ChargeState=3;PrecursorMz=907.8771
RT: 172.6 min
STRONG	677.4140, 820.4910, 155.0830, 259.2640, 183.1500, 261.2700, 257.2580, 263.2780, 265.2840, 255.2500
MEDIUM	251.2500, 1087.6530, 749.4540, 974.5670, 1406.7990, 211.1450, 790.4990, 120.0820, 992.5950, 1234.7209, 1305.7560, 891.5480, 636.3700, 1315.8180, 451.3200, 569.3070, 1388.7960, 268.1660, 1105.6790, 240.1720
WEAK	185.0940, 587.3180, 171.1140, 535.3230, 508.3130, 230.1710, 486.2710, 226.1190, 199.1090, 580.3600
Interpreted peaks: y1 +K[TMTpro] at 451.3200, y2 +E at 580.3600, y3 +P at 677.4140, y4 +L at 790.4990, y5 +T at 891.5480, y6 +T at 992.5950, y7 +L at 1105.6790, y9 +PL at 1315.8180, b2 +[TMTpro]-VM at 535.3230, b3 +T at 636.3700, b4 +I at 749.4540, b5 +A at 820.4910, b7 +PG at 974.5670, b8 +L at 1087.6530, b9 +F at 1234.7209, b10 +A at 1305.7560, b11 +T at 1406.7990, b11-H2O at 1388.7960, PG internal at 155.0830, GL internal at 171.1140, PL-CO internal at 183.1500, TP internal at 199.1090, PL internal at 211.1450, APG internal at 226.1190, PGL internal at 268.1660, PGLFA internal at 486.2710, PGLFAT internal at 587.3180, immonium F at 120.0820
Best match: [TMTpro]-VMTIAPGLFATPLLTTLPEK[TMTpro] (0.99)
PTMs: a TMTpro tag on the N-terminus and a TMTpro tag on K20
Molecular formula: C115[13C]14H215N23[15N]4O33S
Precursor mass error: +1.7 ppm
Explained intensity: 68%
Bonds covered: 16 of 19
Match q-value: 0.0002

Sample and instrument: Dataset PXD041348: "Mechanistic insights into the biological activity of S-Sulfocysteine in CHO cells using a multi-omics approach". Organism of origin: Cricetulus griseus. Recorded for this sample: run type: fraction series; strain: CHO-K1 GS; material: cells; extract: tryptic peptides, high pH reversed-phase fraction; fraction: fraction 4. Proteins were subjected to digestion with trypsin. Instrument of acquisition: timsTOF Pro.